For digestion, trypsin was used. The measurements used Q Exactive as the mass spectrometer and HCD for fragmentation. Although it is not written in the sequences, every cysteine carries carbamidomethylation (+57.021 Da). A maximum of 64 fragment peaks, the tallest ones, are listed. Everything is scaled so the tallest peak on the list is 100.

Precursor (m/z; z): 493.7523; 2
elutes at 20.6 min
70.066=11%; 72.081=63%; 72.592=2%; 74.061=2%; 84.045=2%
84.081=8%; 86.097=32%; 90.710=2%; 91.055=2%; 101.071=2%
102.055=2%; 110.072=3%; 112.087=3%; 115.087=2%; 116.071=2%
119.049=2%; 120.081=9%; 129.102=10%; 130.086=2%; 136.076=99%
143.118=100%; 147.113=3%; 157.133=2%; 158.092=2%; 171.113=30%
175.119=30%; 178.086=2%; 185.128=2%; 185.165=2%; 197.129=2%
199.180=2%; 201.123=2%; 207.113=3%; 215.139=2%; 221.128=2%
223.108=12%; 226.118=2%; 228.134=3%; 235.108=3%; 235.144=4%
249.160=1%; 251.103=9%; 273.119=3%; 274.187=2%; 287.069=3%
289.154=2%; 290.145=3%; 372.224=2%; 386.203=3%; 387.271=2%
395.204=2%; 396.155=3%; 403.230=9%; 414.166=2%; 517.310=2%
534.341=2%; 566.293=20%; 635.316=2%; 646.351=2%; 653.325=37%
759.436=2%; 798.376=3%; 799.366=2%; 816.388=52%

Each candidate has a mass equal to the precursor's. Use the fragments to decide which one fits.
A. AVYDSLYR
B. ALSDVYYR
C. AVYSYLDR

(C)
Matched b and y ions stand at 4 for A, 2 for B and 7 for C.

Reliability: 99%
Labelled peaks:
72.081	immonium V
86.097	immonium L/I
112.087	immonium R-NH3
136.076	immonium Y
143.118	a2+
158.092	y1-NH3+
171.113	b2+
175.119	y1+
223.108	int(YS-CO)
251.103	int(YS)
273.119	y2-NH3+
290.145	y2+
386.203	y3-NH3+
396.155	int(YSY-H2O)
403.230	y3+
414.166	int(YSY)
566.293	y4+
635.316	y5-H2O+
653.325	y5+
798.376	y6-H2O+
799.366	y6-NH3+
816.388	y6+